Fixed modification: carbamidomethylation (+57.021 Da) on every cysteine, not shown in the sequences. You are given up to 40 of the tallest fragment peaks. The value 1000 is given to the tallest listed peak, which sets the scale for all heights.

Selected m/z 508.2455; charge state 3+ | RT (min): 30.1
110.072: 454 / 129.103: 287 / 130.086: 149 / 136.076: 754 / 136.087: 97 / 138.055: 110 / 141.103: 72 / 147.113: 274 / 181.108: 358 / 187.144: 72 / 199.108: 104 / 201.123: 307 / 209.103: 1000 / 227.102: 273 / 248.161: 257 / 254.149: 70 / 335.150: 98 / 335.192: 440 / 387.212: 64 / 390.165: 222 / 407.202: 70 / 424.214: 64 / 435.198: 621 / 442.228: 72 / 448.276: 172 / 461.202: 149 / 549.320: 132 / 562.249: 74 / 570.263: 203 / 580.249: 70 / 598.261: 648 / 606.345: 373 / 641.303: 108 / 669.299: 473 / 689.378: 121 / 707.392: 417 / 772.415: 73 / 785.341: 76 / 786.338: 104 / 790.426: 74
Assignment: HAPEYAM[+15.9949]TGTLSTK
ID confidence: 99%
Next best: nothing close
Modifications: oxidation on M7
Chemical formula: C65H103N17O23S
Share of listed intensity explained: 90%
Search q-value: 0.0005
Peptide ends: one end was not made by the enzyme
Annotation:
110.072 → imm. H
129.103 → y1-H2O
130.086 → y1-NH3
136.076 → imm. Y
147.113 → y1
181.108 → a2
199.108 → PE-CO internal
201.123 → LS internal
209.103 → b2
227.102 → PE internal
248.161 → y2
335.150 → b6++
335.192 → y3
390.165 → PEY internal
407.202 → a4
435.198 → b4
448.276 → y4
461.202 → APEY internal
549.320 → y5
570.263 → a5
580.249 → b5-H2O
598.261 → b5
606.345 → y6
641.303 → a6
669.299 → b6
689.378 → y7-H2O
707.392 → y7
790.426 → y8-CH4SO

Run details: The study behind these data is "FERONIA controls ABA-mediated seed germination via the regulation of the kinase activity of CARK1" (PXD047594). The sample originates from Arabidopsis thaliana. Recorded for this sample: material: immunoprecipitated protein; extract: immunoprecipitation, tryptic digest. Proteolytic enzyme: trypsin. Tandem mass spectra were obtained on Q Exactive HF by means of HCD fragmentation.